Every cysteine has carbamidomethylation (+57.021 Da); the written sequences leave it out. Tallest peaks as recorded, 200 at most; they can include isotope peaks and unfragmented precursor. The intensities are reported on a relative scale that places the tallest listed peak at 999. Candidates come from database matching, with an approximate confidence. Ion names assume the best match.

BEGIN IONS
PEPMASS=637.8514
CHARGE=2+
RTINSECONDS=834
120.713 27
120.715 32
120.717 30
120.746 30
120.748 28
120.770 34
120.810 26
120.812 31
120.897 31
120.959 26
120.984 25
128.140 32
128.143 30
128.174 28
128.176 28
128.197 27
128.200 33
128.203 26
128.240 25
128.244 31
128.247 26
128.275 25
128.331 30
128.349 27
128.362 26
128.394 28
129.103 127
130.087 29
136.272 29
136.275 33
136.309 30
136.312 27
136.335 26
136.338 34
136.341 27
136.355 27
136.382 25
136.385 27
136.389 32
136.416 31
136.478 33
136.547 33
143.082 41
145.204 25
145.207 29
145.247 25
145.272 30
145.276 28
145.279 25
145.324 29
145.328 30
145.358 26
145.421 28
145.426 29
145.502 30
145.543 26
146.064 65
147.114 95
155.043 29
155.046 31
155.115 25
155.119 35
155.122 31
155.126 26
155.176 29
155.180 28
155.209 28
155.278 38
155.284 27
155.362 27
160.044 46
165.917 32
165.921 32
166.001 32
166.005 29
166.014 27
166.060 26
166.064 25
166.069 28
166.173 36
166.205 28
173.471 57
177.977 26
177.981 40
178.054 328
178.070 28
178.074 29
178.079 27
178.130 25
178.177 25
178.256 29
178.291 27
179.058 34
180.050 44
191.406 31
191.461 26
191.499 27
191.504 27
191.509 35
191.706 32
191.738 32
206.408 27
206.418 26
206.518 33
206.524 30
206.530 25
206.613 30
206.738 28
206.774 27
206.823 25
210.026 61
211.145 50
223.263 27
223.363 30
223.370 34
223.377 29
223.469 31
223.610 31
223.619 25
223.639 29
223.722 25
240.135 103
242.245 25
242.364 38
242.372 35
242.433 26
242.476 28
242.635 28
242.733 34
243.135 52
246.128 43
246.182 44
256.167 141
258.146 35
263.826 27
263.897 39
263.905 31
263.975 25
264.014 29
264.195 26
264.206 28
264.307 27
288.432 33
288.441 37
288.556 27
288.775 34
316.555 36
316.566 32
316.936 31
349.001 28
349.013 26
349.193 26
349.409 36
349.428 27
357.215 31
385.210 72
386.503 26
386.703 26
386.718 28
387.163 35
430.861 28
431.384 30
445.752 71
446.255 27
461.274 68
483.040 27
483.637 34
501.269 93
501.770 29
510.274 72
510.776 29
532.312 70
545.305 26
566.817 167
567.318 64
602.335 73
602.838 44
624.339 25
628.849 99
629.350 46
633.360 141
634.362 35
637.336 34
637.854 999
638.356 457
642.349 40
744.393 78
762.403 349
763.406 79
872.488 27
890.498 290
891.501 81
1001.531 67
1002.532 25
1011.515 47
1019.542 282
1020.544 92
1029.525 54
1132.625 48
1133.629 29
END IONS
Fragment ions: y1 +K at 147.114 | y2 +V at 246.182 | y5 +GGT at 461.274 | y6 +A at 532.312 | y7 +T at 633.360 | y8 +E at 762.403 | y9 +K at 890.498 | y9 2+ at 445.752 | y10 +E at 1019.542 | y10 2+ at 510.274 | y11 +I at 1132.625 | y11 2+ at 566.817 | y12 2+ +A at 602.335 | b2 +AA at 143.082 | b3 +I at 256.167 | b4 +E at 385.210 | b6 +KE at 642.349 | b11 at 1029.525 | y1-H2O at 129.103 | y1-NH3 at 130.087 | y6-NH3 2+ at 258.146 | y8-H2O at 744.393 | y9-H2O at 872.488 | y10-H2O at 1001.531 | y10-H2O 2+ at 501.269 | b6-H2O at 624.339 | b11-H2O at 1011.515 | a4 at 357.215 | precursor-H2O 2+ at 628.849 | precursor 2+ at 637.854 | internal IE at 243.135 | y9 2+ M+1 at 446.255 | y10-H2O 2+ M+1 at 501.770 | y10 2+ M+1 at 510.776 | y11 2+ M+1 at 567.318 | y12 2+ M+1 at 602.838 | precursor-H2O 2+ M+1 at 629.350 | y7 M+1 at 634.362 | precursor 2+ M+1 at 638.356 | y8 M+1 at 763.406 | y9 M+1 at 891.501 | y10-H2O M+1 at 1002.532 | y10 M+1 at 1020.544 | y11 M+1 at 1133.629
Assignment: AAIEKETAGGTVK (0.99)
Mods: none
Monoisotopic mass: 1273.6878 Da
Error: +0.4 ppm
Intensity explained: 49%
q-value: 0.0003
Source protein: Putative beta-lactamase-inhibitor-like PepSY-like domain-containing protein (KsCSTR_11970, Q1PYA3)
Residues the ladder does not order: G9-T11

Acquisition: Source organism: Candidatus Kuenenia stuttgartensis. Sample details: run type: fraction series; strain: CSTR1; material: cell extract; extract: size exclusion fraction F3 (0.5 mL); fraction: F3. Enzyme used for proteolysis: trypsin. Peptides were fragmented with HCD and the spectra were recorded on Orbitrap Fusion.